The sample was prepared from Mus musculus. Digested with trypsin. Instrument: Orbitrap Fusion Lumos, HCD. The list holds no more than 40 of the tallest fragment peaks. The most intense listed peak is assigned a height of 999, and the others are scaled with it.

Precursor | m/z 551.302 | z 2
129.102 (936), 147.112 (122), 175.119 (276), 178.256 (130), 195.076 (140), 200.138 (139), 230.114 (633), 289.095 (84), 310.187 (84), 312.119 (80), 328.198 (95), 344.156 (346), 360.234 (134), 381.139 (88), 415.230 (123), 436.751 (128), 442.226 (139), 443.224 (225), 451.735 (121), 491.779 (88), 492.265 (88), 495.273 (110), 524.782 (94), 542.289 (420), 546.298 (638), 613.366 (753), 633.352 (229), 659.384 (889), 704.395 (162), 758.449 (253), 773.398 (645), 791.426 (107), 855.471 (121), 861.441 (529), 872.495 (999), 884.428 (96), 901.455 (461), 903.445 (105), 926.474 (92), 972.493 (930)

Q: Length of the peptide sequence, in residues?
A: The peptide is 10 residues long.

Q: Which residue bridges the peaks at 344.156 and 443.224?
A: The step is 99.068; valine (V) has residue mass 99.068 and matches it.

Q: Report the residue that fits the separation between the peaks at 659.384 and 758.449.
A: The gap amounts to 99.065; the matching residue is valine (V) at residue mass 99.068.

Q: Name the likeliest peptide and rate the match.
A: TQNVLGEKGR
Posterior probability: 0.99

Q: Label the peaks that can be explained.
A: 175.12 [y1+], 360.23 [y3+], 546.30 [y5+], 659.38 [y6+], 758.45 [y7+], 872.50 [y8+], 436.75 [y8++], 230.11 [b2+], 344.16 [b3+], 443.22 [b4+], 855.47 [y8-NH3+], 491.78 [y9-H2O++], 492.27 [y9-NH3++], 415.23 [a4+]
Probably mixed in: KAQC(+57.02)PIVER, charge 2, m/z 550.80; its peaks: 200.14 [b2+], 328.20 [b3+], 613.37 [y5+], 773.40 [y6+], 901.46 [y7+], 926.47 [b8+], 972.49 [y8+]